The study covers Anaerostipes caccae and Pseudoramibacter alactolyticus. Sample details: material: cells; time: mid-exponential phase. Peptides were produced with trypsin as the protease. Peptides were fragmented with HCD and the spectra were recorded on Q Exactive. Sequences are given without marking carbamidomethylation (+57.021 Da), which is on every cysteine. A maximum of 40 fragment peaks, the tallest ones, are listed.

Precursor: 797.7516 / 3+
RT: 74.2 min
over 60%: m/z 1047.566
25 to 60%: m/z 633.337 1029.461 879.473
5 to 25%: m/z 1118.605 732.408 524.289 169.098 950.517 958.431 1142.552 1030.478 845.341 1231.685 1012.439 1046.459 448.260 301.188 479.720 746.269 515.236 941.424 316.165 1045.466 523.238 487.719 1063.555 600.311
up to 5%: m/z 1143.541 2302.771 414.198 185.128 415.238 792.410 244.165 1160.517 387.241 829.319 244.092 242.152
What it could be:
* AM(+15.99)NEGNEVIAILAPAFVGQFGPK with an M+2 precursor (prob. 98%)
Formula: C108H169N27O32S | Calculated mass: 2388.2148 Da | Bond coverage: 11 of 22 | Protein: 4Fe-4S binding domain protein (ANACAC_03651, B0MJ46) | Taxon: Anaerostipes caccae | Observed mass: 2390.233 Da (M+2 peak) | Residues the ladder does not order: A1-A10, G18-Q19, P22-K23
Interpreted peaks: 244.165 is y2, 301.188 is y3, 448.260 is y4, 633.337 is y6, 732.408 is y7, 879.473 is y8, 950.517 is y9, 1047.566 is y10, 524.289 is y10++, 1118.605 is y11, 1231.685 is y12, 1045.466 is b10, 169.098 is int. AP, 185.128 is int. IA, 244.092 is int. NE, 316.165 is int. PAF, 415.238 is int. PAFV